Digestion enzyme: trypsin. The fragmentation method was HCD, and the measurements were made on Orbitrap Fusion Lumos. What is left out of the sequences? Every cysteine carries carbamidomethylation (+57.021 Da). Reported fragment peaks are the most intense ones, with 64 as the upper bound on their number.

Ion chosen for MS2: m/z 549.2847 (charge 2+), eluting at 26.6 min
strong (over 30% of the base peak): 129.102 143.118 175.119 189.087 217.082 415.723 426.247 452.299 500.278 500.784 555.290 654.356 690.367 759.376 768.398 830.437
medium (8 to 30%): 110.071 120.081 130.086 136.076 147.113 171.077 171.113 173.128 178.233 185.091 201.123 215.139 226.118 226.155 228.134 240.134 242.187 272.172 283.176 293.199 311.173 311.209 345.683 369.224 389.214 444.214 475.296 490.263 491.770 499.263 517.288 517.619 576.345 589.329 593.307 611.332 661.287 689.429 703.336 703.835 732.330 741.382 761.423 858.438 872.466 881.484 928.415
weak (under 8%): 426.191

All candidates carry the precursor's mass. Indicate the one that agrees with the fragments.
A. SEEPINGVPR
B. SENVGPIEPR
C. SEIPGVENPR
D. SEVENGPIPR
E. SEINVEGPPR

E, which is SEINVEGPPR. Matches among the b and y ions: 4 for A, 4 for B, 5 for C, 4 for D and 10 for E.

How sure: very strong, 99%
Fragment ions: y1 175.119; a2 189.087; b2 217.082; y2 272.172; y3 369.224; y4 426.247; b4 444.214; y5 555.290; y6 654.356; y7 768.398; y8 881.484